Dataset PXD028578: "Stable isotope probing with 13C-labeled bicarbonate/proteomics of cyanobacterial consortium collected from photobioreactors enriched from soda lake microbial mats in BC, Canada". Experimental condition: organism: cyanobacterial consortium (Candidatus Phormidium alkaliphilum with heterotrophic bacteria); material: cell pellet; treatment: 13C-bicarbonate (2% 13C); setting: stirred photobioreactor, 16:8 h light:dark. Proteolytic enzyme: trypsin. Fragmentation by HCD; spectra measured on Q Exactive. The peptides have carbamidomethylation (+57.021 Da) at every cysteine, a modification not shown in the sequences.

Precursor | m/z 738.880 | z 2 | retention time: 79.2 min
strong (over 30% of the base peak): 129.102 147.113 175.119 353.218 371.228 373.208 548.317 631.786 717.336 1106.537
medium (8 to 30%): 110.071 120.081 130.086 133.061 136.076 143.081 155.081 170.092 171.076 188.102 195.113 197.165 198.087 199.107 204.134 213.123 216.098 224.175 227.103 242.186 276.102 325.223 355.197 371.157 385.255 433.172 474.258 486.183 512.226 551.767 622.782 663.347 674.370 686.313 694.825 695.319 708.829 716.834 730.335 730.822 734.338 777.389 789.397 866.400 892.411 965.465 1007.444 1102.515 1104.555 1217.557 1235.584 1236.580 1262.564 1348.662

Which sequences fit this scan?
KLEPGYN[+0.9840]SLTPEK
Confidence: 99%

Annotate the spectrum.
y1 = 147.113, y3 = 373.208, y4 = 474.258, y6 = 674.370, y7 = 789.397, y10 = 1106.537, y11 = 1235.584, y12 = 1348.662, b2 = 242.186, b3 = 371.228, b10 = 1104.555, y1-18 = 129.102, y1-17 = 130.086, y3-18 = 355.197, y11-18 = 1217.557, b2-18 = 224.175, b3-18 = 353.218, internal PGYN[+0.9840] = 433.172, immonium Y = 136.076, y11+i = 1236.580

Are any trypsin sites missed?
1 skipped, after K1.

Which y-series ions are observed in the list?
y1, y3, y4, y6, y7, y10, y11 and y12.